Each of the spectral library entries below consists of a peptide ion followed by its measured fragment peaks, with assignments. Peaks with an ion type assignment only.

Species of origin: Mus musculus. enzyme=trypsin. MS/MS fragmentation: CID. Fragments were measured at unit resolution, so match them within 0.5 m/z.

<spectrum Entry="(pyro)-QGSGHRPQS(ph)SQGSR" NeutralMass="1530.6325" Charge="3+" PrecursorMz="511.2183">
<mass_to_charge>450.79 478.75 541.94</mass_to_charge>
<height>60 1000 24</height>
<ion>"b9-H3PO4++" "parent-H3PO4+++" "y9++"</ion>
</spectrum>
Chance of being right: 90%
Not ruled out: (pyro)-QGSGHRPQSS(ph)QGSR (confidence 5%)

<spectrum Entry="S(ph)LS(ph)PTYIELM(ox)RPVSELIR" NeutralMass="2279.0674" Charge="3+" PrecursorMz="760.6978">
<mass_to_charge>615.60 635.08 667.73 680.19 711.44 728.45 736.66 917.25 1000.71</mass_to_charge>
<height>31 88 123 68 22 1000 147 160 85</height>
<ion>"y10++" "y16-H3PO4+++" "y16+++" "y11++" "b6-H3PO4+" "parent-H3PO4+++" "y12++" "y15++" "y16++"</ion>
</spectrum>
Chance of being right: 98%